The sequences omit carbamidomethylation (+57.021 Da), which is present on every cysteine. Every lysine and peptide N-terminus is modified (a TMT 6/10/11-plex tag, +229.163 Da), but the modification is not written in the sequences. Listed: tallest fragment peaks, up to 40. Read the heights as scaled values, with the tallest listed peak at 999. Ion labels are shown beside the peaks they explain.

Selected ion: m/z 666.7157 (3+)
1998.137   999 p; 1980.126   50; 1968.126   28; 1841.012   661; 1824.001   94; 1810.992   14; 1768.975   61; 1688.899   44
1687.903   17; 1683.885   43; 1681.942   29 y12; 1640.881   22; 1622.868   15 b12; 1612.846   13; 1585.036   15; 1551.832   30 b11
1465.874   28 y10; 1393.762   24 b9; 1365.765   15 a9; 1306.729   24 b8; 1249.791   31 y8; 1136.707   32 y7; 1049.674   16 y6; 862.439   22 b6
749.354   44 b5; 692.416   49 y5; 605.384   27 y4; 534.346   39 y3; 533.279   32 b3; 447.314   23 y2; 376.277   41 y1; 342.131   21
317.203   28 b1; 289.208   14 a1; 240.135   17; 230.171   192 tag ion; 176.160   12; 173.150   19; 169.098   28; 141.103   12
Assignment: SSESELSKSASAK
How sure: very high, 99%
Modified residues: only the fixed ones; Chemical formula: C76[13C]12H151N18[15N]3O30; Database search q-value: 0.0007; From protein: Centrosomal protein of 170 kDa (CEP170, Q5SW79); Location: 125-137; Observed mass: 1997.125 Da; Order not fixed by the main ion series: S2-E3, S4-E5

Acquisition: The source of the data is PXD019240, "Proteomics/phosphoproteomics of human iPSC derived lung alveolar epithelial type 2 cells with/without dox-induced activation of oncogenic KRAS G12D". Sample source (organism): Homo sapiens. Sample details: strain: iPSC line with NKX2-1 GFP and SFTPC tdTomato reporters; material: iPSC-derived alveolar epithelial type 2 cells; genotype: doxycycline-inducible KRAS G12D in AAVS1; extract: whole proteome; tmt mix: doxycycline vs vehicle. Digestion was done with trypsin. The instrument used was Q Exactive HF-X. Fragments with a clear isotope pattern were recalculated as singly charged ions.